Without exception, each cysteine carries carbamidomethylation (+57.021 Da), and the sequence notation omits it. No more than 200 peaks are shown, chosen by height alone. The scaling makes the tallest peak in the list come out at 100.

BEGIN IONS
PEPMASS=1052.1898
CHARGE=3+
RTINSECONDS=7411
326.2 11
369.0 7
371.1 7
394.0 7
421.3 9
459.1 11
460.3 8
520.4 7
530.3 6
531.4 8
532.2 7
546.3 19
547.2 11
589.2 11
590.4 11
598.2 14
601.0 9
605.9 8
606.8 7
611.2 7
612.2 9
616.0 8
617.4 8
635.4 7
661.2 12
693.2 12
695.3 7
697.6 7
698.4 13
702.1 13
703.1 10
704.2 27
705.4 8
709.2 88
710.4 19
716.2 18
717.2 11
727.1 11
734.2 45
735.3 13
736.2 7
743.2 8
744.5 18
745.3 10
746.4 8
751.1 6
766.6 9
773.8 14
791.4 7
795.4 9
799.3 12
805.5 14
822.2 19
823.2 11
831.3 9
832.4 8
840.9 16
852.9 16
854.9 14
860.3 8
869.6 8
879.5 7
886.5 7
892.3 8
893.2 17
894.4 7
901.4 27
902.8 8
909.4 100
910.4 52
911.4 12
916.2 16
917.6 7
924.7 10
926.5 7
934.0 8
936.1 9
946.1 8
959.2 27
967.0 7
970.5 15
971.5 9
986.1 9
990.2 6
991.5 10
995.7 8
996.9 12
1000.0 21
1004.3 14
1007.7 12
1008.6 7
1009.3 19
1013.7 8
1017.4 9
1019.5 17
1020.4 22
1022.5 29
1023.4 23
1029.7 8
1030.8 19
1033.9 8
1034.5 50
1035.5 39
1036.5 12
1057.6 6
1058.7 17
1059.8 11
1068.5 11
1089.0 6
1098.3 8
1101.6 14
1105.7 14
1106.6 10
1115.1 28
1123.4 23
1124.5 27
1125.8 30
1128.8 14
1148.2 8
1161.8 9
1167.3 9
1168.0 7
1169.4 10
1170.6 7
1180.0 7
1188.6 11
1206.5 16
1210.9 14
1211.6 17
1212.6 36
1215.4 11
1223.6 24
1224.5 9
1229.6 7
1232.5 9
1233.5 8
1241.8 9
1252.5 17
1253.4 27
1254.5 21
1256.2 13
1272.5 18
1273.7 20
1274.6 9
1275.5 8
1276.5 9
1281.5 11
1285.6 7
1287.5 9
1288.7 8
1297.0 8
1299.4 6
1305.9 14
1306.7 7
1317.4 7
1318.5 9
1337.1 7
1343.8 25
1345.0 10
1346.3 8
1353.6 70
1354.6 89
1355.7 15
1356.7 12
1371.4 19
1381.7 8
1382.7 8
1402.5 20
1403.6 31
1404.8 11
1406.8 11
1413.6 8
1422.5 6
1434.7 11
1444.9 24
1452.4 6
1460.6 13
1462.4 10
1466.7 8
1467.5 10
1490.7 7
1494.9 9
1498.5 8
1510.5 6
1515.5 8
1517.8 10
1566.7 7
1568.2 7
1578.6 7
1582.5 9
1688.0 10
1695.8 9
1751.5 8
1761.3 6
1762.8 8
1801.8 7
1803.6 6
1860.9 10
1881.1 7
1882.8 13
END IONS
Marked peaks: 459.1 y4 | 546.3 y5 +S | 709.2 y6 +Y | 822.2 y7 +L | 909.4 y8 +S | 1022.5 y9 +I | 1252.5 y11 +ET | 1353.6 y12 +T | 1566.7 y14 +NV | 1098.3 y20++ | 1210.9 y23++ +PGA | 734.2 b6 | 831.3 b7 +P | 959.2 b9 +GA | 1403.6 b13 | 1460.6 b14 +G | 1801.8 b17 +QNV | 901.4 b17++ | 1223.6 b23++ | 716.2 b6-H2O | 1123.4 y10 or b21++ | 717.2 b6-H2O M+1 | 735.3 b6 M+1 | 823.2 y7 M+1 | 910.4 y8 M+1 | 1023.4 y9 M+1 | 1404.8 b13 M+1
Putative peptide: VDVEKYPGAVSEEGQNVTETISLYSNPTK - 0.99
Modifications: none | Molecular formula: C137H216N34O51 | Theoretical neutral mass: 3153.5354 Da | Precursor error: +3.9 ppm | Organism: Escherichia coli | Neutral mass: 3153.548 Da | Order not shown by the fragments: V1-Y6, G8-A9, V10-E13, N16-V17, E19-T20, N26-K29

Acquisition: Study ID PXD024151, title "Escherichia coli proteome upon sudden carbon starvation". The sample originates from Escherichia coli. Recorded for this sample: material: cells. The protease used was trypsin. The instrument was LTQ Orbitrap Elite, and the fragmentation method was CID. Fragment tolerance: 0.5 m/z.